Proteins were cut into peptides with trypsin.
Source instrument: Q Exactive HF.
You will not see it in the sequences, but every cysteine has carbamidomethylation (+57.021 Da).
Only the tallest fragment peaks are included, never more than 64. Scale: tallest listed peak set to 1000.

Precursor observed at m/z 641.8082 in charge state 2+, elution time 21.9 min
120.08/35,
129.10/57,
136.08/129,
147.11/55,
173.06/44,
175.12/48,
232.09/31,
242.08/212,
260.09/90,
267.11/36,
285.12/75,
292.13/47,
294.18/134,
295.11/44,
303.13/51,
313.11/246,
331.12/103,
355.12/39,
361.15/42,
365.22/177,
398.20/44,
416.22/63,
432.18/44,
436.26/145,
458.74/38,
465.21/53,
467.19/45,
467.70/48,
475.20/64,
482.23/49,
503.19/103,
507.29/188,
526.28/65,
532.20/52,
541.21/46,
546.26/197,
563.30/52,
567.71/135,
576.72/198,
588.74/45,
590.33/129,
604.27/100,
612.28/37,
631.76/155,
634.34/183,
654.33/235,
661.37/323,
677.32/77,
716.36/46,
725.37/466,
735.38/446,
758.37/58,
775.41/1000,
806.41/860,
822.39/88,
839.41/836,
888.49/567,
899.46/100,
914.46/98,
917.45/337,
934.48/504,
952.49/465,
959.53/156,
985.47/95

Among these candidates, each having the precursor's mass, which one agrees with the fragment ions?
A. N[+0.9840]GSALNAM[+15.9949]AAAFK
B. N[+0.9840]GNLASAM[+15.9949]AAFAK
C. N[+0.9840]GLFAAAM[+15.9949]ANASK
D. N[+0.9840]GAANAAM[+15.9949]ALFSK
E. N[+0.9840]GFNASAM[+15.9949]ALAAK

The answer is A, N[+0.9840]GSALNAM[+15.9949]AAAFK.

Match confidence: 99%
Peaks accounted for: {"imm F": 120.08, "y1-H2O+": 129.10, "y1+": 147.11, "b2+": 173.06, "a3+": 232.09, "b3-H2O+": 242.08, "b3+": 260.09, "y2+": 294.18, "a4+": 303.13, "b4-H2O+": 313.11, "b4+": 331.12, "AM[+15.9949]AA internal": 361.15, "y3+": 365.22, "y4+": 436.26, "y5+": 507.29, "y6-CH4SO+": 590.33, "y6+": 654.33, "y7-CH4SO+": 661.37, "y7+": 725.37, "y8-CH4SO+": 775.41, "y8-NH3+": 822.39, "y8+": 839.41, "y9-CH4SO+": 888.49, "y9+": 952.49, "y10-CH4SO+": 959.53}